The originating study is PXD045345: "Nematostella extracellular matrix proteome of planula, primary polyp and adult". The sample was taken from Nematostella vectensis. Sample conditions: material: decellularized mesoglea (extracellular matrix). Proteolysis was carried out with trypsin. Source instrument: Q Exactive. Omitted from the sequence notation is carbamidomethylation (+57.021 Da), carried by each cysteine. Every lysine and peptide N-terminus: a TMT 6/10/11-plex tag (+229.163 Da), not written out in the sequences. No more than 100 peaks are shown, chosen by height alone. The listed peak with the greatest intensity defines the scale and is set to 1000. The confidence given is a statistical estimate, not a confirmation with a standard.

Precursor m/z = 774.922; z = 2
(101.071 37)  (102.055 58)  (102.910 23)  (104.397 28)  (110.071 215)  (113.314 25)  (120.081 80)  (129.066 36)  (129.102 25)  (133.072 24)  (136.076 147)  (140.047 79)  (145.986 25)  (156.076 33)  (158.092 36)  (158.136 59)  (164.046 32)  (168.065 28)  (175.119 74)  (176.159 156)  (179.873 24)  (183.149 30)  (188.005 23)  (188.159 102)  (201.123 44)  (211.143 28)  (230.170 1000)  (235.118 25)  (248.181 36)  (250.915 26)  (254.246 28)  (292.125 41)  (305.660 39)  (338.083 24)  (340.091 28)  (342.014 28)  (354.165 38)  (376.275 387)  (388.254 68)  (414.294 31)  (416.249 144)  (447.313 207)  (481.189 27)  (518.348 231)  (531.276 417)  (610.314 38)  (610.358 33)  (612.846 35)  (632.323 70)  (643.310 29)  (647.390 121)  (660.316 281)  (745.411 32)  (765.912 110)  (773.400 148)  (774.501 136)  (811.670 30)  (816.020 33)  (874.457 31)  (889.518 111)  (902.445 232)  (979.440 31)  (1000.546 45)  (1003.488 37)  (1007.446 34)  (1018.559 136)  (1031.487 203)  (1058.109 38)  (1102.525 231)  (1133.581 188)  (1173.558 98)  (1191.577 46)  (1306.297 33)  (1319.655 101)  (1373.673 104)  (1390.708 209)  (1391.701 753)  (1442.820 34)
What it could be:
  WDELEEAAK [99%]
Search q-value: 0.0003
Species: Nematostella vectensis
Neutral mass: 1547.829 Da
Assigned peaks:
102.06	immonium E
230.17	cleaved tag
376.28	y(1)
388.25	a(1)
416.25	b(1)
447.31	y(2)
518.35	y(3)
531.28	b(2)
632.32	a(3)
647.39	y(4)
660.32	b(3)
765.91	p-H2O 2+
889.52	y(6)
902.45	b(5)
1000.55	y(7)-H2O
1003.49	a(6)
1018.56	y(7)
1031.49	b(6)
1102.53	b(7)
1133.58	y(8)
1173.56	b(8)